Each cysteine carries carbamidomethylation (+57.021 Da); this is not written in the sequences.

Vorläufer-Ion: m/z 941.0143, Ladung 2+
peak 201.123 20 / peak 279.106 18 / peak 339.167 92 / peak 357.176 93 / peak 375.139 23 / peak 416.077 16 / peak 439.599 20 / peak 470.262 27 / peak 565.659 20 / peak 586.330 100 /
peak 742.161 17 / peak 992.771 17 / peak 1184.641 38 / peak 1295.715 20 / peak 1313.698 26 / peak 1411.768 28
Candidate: DIGALSLGLVVPCPERGK
Match confidence: low
Fragment matches:
m/z 201.123: a2
m/z 339.167: b4-H2O
m/z 357.176: b4
m/z 470.262: b5
m/z 586.330: y5
m/z 1295.715: b13
m/z 1411.768: y13

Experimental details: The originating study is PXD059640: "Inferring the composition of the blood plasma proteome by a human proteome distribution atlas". In terms of species, the sample is from Homo sapiens. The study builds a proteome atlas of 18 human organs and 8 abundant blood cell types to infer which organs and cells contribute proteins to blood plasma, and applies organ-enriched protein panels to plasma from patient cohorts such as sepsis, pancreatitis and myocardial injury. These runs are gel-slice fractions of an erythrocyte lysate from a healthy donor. Proteins were subjected to digestion with trypsin. MS2 spectra: HCD, acquired on Q Exactive.